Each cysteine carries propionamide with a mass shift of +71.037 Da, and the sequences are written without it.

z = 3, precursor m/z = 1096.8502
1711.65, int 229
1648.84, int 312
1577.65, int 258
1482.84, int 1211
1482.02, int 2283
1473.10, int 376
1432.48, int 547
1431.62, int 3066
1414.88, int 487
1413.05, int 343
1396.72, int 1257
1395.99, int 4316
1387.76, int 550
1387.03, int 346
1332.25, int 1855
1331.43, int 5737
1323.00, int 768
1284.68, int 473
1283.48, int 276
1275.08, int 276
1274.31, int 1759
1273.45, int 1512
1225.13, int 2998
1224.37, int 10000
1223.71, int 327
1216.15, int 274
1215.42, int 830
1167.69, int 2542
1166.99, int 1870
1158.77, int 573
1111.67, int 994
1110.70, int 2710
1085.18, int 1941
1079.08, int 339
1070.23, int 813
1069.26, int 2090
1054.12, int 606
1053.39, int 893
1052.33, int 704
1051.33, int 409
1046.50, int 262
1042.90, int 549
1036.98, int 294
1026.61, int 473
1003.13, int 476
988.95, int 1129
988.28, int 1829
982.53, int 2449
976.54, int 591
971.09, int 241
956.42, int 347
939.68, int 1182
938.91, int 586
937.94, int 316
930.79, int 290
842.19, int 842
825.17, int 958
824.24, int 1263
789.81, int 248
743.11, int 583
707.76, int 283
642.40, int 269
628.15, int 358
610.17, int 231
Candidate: YYTAEDVNINTQDIAYMQETTKYVTGTR, 99%
PTMs: none; Theoretical neutral mass: 3287.5292 Da; Precursor error: -0.1 ppm; Intensity explained: 59%; Cleavages seen: 14 of 27; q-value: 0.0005; Stretches of unproven order: T11-Q12, D13-A15, Q18-T21, K22-R28
Peak annotations:
610.17,b5-18
628.15,b5
707.76,y12^2
743.11,b6
824.24,y7
842.19,b7
937.94,b16^2
938.91,y16^2
956.42,b8
988.28,y26^3
1051.33,b9-18
1052.33,b9-17
1053.39,y18^2
1069.26,b9
1070.23,b9 isotope
1110.70,y19^2
1166.99,y20^2
1215.42,y21-17^2 or y21-18^2
1224.37,y21^2
1273.45,y22^2
1283.48,y11
1331.43,y23^2
1395.99,y24^2
1431.62,y25^2
1482.02,y26^2
1577.65,y13
1711.65,b15

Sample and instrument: Organism(s): Eubacterium maltosivorans. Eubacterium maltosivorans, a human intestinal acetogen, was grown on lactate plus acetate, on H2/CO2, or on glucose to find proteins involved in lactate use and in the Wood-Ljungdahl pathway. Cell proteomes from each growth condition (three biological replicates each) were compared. Recorded for this sample: material: cells; time: late exponential phase. Cleaved with trypsin. The fragmentation method was CID, and the measurements were made on LTQ Orbitrap. Fragments were measured at unit resolution, so match them within 0.5 m/z.